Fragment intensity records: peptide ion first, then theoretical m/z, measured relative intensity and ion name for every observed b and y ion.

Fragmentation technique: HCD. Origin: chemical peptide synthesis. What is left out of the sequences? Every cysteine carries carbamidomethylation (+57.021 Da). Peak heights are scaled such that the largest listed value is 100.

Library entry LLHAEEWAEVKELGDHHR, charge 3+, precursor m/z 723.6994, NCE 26
pic 175.119 / 15 (y1)
pic 364.234 / 47 (b3)
pic 435.271 / 9 (b4)
pic 449.237 / 18 (y3)
pic 496.257 / 8 (y8^2)
pic 621.285 / 24 (y5)
pic 718.364 / 19 (b12^2)
pic 734.369 / 22 (y6)
pic 738.871 / 16 (y12^2)
pic 803.392 / 17 (y13^2)
pic 860.931 / 9 (b15^2)
pic 863.412 / 17 (y7)
pic 867.913 / 38 (y14^2)
pic 879.436 / 8 (b7)
pic 903.432 / 100 (y15^2)
pic 950.473 / 8 (b8)
pic 971.961 / 61 (y16^2)
pic 991.507 / 15 (y8)
pic 997.990 / 10 (b17^2)
pic 1079.516 / 9 (b9)
pic 1178.584 / 16 (b10)
pic 1306.679 / 7 (b11)

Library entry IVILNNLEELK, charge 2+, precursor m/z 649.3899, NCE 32
pic 147.113 / 6 (y1)
pic 213.160 / 100 (b2)
pic 260.197 / 8 (y2)
pic 326.244 / 21 (b3)
pic 389.239 / 8 (y3)
pic 430.230 / 1 (y7^2)
pic 439.328 / 2 (b4)
pic 486.772 / 2 (y8^2)
pic 518.282 / 13 (y4)
pic 543.314 / 1 (y9^2)
pic 553.371 / 1 (b5)
pic 631.366 / 8 (y5)
pic 667.414 / 1 (b6)
pic 745.409 / 13 (y6)
pic 859.452 / 56 (y7)
pic 972.536 / 60 (y8)
pic 1038.583 / 1 (b9)
pic 1085.620 / 70 (y9)
pic 1184.688 / 8 (y10)

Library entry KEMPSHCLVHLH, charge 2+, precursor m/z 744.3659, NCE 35
pic 156.077 / 100 (y1)
pic 258.145 / 5 (b2)
pic 269.161 / 21 (y2)
pic 389.185 / 13 (b3)
pic 406.220 / 14 (y3)
pic 458.235 / 3 (y7^2)
pic 492.225 / 2 (b8^2)
pic 501.751 / 2 (y8^2)
pic 505.288 / 4 (y4)
pic 541.760 / 2 (b9^2)
pic 550.277 / 6 (y9^2)
pic 610.289 / 9 (b10^2)
pic 615.797 / 8 (y10^2)
pic 618.372 / 4 (y5)
pic 666.831 / 4 (b11^2)
pic 710.329 / 5 (b6)
pic 778.403 / 7 (y6)
pic 870.360 / 2 (b7)
pic 915.462 / 3 (y7)
pic 983.444 / 4 (b8)
pic 1002.494 / 4 (y8)
pic 1082.512 / 12 (b9)
pic 1099.547 / 15 (y9)
pic 1219.571 / 8 (b10)
pic 1230.587 / 2 (y10)
pic 1332.655 / 7 (b11)
pic 1359.630 / 2 (y11)

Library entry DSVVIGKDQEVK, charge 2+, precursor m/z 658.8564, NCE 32
pic 147.113 / 35 (y1)
pic 203.066 / 24 (b2)
pic 246.181 / 23 (y2)
pic 302.135 / 97 (b3)
pic 401.203 / 56 (b4)
pic 402.217 / 7 (y7^2)
pic 458.759 / 13 (y8^2)
pic 503.282 / 12 (y4)
pic 508.293 / 23 (y9^2)
pic 514.287 / 6 (b5)
pic 557.827 / 10 (y10^2)
pic 601.343 / 8 (y11^2)
pic 618.309 / 17 (y5)
pic 746.404 / 8 (y6)
pic 803.426 / 100 (y7)
pic 814.430 / 8 (b8)
pic 916.510 / 73 (y8)
pic 1015.578 / 39 (y9)
pic 1071.532 / 10 (b10)

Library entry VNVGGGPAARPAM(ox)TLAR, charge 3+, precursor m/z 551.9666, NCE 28
pic 175.119 / 1 (y1)
pic 214.119 / 43 (b2)
pic 313.187 / 4 (b3)
pic 370.208 / 1 (b4)
pic 427.230 / 1 (b5)
pic 466.261 / 1 (y8^2)
pic 484.251 / 1 (b6)
pic 501.779 / 1 (y9^2)
pic 537.298 / 1 (y10^2)
pic 585.824 / 12 (y11^2)
pic 614.335 / 8 (y12^2)
pic 642.846 / 27 (y13^2)
pic 671.356 / 100 (y14^2)
pic 720.891 / 55 (y15^2)
pic 775.413 / 1 (y7)
pic 777.912 / 12 (y16^2)

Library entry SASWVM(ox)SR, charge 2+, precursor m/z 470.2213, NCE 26
pic 159.076 / 51 (b2)
pic 175.119 / 3 (y1)
pic 246.108 / 8 (b3)
pic 254.631 / 2 (y4^2)
pic 262.151 / 8 (y2)
pic 347.671 / 15 (y5^2)
pic 391.187 / 42 (y6^2)
pic 409.186 / 31 (y3)
pic 426.705 / 3 (y7^2)
pic 432.188 / 3 (b4)
pic 508.255 / 100 (y4)
pic 531.256 / 1 (b5)
pic 678.292 / 1 (b6)
pic 694.334 / 49 (y5)
pic 781.366 / 90 (y6)
pic 852.403 / 2 (y7)

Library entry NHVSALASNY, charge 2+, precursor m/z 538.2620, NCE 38
pic 182.081 / 33 (y1)
pic 252.109 / 100 (b2)
pic 296.124 / 10 (y2)
pic 311.669 / 2 (b6^2)
pic 351.178 / 77 (b3)
pic 383.156 / 2 (y3)
pic 438.210 / 24 (b4)
pic 481.241 / 7 (y9^2)
pic 509.247 / 73 (b5)
pic 622.331 / 82 (b6)
pic 693.368 / 31 (b7)
pic 780.400 / 5 (b8)

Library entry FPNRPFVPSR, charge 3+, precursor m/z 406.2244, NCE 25
pic 175.119 / 5 (y1)
pic 180.106 / 3 (y3^2)
pic 229.640 / 1 (y4^2)
pic 245.128 / 2 (b2)
pic 258.140 / 1 (b4^2)
pic 262.151 / 3 (y2)
pic 303.174 / 9 (y5^2)
pic 306.666 / 4 (b5^2)
pic 351.700 / 1 (y6^2)
pic 359.204 / 16 (y3)
pic 380.200 / 2 (b6^2)
pic 429.735 / 1 (b7^2)
pic 458.272 / 1 (y4)
pic 478.261 / 1 (b8^2)
pic 486.772 / 23 (y8^2)
pic 515.273 / 1 (b4)
pic 535.299 / 100 (y9^2)
pic 605.341 / 1 (y5)
pic 612.325 / 2 (b5)
pic 702.393 / 2 (y6)
pic 759.394 / 3 (b6)

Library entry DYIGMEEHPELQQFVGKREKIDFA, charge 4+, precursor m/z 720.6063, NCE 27
pic 237.123 / 2 (y2)
pic 279.098 / 36 (b2)
pic 392.182 / 5 (b3)
pic 449.203 / 1 (b4)
pic 532.298 / 1 (y9^2)
pic 635.679 / 1 (y16^3)
pic 681.365 / 3 (y17^3)
pic 719.396 / 1 (y12^2)
pic 724.380 / 2 (y18^3)
pic 767.394 / 6 (y19^3)
pic 811.074 / 11 (y20^3)
pic 830.081 / 100 (y21^3)
pic 839.967 / 1 (y14^2)
pic 867.776 / 57 (y22^3)
pic 953.015 / 14 (y16^2)
pic 1021.545 / 4 (y17^2)
pic 1086.066 / 1 (y18^2)

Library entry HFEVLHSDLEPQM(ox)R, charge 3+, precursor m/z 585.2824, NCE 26
pic 175.119 / 5 (y1)
pic 274.136 / 14 (y4^2)
pic 285.135 / 30 (b2)
pic 382.198 / 63 (b6^2)
pic 425.714 / 23 (b7^2)
pic 483.227 / 66 (b8^2)
pic 513.246 / 8 (b4)
pic 539.769 / 39 (b9^2)
pic 547.266 / 77 (y4)
pic 564.759 / 16 (y9^2)
pic 604.291 / 100 (b10^2)
pic 621.301 / 5 (y10^2)
pic 626.330 / 41 (b5)
pic 670.835 / 7 (y11^2)
pic 676.308 / 24 (y5)
pic 735.356 / 41 (y12^2)
pic 763.389 / 10 (b6)
pic 789.392 / 19 (y6)
pic 808.891 / 55 (y13^2)
pic 904.419 / 22 (y7)
pic 991.451 / 47 (y8)
pic 1128.510 / 4 (y9)
pic 1207.574 / 6 (b10)

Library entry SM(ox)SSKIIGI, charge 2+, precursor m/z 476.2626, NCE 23
pic 132.102 / 16 (y1)
pic 189.123 / 70 (y2)
pic 235.075 / 43 (b2)
pic 302.207 / 15 (y3)
pic 322.107 / 7 (b3)
pic 325.663 / 1 (b6^2)
pic 382.205 / 5 (b7^2)
pic 409.139 / 2 (b4)
pic 410.715 / 8 (b8^2)
pic 415.292 / 2 (y4)
pic 432.747 / 10 (y8^2)
pic 537.234 / 5 (b5)
pic 543.386 / 4 (y5)
pic 630.419 / 13 (y6)
pic 650.318 / 33 (b6)
pic 717.451 / 100 (y7)
pic 763.402 / 72 (b7)
pic 820.423 / 27 (b8)

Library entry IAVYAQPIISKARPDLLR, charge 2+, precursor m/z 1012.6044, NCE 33
pic 175.119 / 57 (y1)
pic 185.128 / 39 (b2)
pic 284.197 / 39 (b3)
pic 288.203 / 5 (y2)
pic 401.287 / 100 (y3)
pic 447.260 / 12 (b4)
pic 516.314 / 2 (y4)
pic 518.297 / 13 (b5)
pic 584.862 / 3 (y10^2)
pic 613.367 / 25 (y5)
pic 646.356 / 9 (b6)
pic 689.930 / 38 (y12^2)
pic 743.409 / 2 (b7)
pic 753.959 / 11 (y13^2)
pic 769.468 / 3 (y6)
pic 789.478 / 11 (y14^2)
pic 840.505 / 4 (y7)
pic 871.010 / 15 (y15^2)
pic 920.544 / 9 (y16^2)
pic 925.549 / 2 (b17^2)
pic 956.062 / 5 (y17^2)
pic 1055.632 / 7 (y9)
pic 1168.716 / 4 (y10)
pic 1281.800 / 2 (y11)
pic 1378.853 / 27 (y12)
pic 1411.842 / 5 (b13)
pic 1506.911 / 5 (y13)
pic 1577.949 / 5 (y14)
pic 1623.922 / 34 (b15)
pic 1741.012 / 2 (y15)
pic 1850.090 / 6 (b17)

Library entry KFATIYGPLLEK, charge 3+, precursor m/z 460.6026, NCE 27
pic 147.113 / 8 (y1)
pic 276.155 / 7 (y2)
pic 300.192 / 41 (y5^2)
pic 328.703 / 12 (y6^2)
pic 347.208 / 5 (b3)
pic 362.705 / 1 (b6^2)
pic 389.239 / 20 (y3)
pic 391.216 / 1 (b7^2)
pic 410.234 / 14 (y7^2)
pic 439.742 / 1 (b8^2)
pic 448.255 / 32 (b4)
pic 502.324 / 17 (y4)
pic 561.340 / 94 (b5)
pic 599.376 / 53 (y5)
pic 617.348 / 1 (b11^2)
pic 656.398 / 100 (y6)
pic 724.403 / 4 (b6)
pic 781.424 / 8 (b7)
pic 819.461 / 46 (y7)
pic 932.545 / 1 (y8)
pic 991.561 / 1 (b9)
pic 1104.630 / 1 (y10)
pic 1104.645 / 1 (b10)

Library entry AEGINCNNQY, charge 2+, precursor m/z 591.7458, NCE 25
pic 182.081 / 100 (y1)
pic 201.087 / 63 (b2)
pic 258.108 / 66 (b3)
pic 310.140 / 20 (y2)
pic 371.193 / 66 (b4)
pic 424.183 / 9 (y3)
pic 485.235 / 31 (b5)
pic 538.226 / 12 (y4)
pic 645.266 / 14 (b6)
pic 698.256 / 12 (y5)
pic 759.309 / 15 (b7)
pic 812.299 / 17 (y6)
pic 873.352 / 25 (b8)
pic 1001.411 / 46 (b9)